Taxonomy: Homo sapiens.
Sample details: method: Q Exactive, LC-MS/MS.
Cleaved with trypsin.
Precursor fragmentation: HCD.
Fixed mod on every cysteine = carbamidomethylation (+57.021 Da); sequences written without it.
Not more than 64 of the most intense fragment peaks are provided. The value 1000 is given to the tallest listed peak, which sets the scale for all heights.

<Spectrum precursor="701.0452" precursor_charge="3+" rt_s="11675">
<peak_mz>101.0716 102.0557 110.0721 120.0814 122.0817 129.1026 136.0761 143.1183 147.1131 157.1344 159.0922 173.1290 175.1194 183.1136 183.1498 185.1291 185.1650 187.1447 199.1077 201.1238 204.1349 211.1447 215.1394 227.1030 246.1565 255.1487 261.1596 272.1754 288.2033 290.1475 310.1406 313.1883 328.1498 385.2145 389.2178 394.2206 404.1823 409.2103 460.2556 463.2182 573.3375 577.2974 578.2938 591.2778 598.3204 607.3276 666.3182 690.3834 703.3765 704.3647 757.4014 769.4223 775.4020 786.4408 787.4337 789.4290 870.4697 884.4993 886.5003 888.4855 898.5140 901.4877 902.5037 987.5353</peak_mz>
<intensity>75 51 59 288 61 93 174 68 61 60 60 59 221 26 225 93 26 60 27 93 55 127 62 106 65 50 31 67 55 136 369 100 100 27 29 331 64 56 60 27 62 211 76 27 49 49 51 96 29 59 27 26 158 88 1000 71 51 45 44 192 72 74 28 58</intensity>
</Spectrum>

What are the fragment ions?
175.12  y1
290.15  y2
389.22  y3
577.30  y5
690.38  y6
787.43  y7
394.22  y7++
886.50  y8
607.33  y11++
185.13  b2
313.19  b3
460.26  b4
573.34  b5
775.40  b7
888.49  b8
769.42  y7-H2O
385.21  y7-H2O++
598.32  y11-H2O++
870.47  b8-H2O
157.13  a2
173.13  int LS-CO
183.11  int LS-H2O
183.15  int IP-CO
199.11  int PE-CO
201.12  int LS
211.14  int IP
227.10  int PE
261.16  int FL
310.14  int PET-H2O
328.15  int PET
463.22  int FLSD
101.07  Imm-Q
102.06  Imm-E
120.08  Imm-F

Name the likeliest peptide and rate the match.
IAQFLSDIPETVPLSTVN(deam)R
Match probability: 99%

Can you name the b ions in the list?
b2, b3, b4, b5, b7 and b8.

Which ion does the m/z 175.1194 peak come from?
The peak at m/z 175.1194 belongs to y1, i.e. the last residue (R), charge 1+.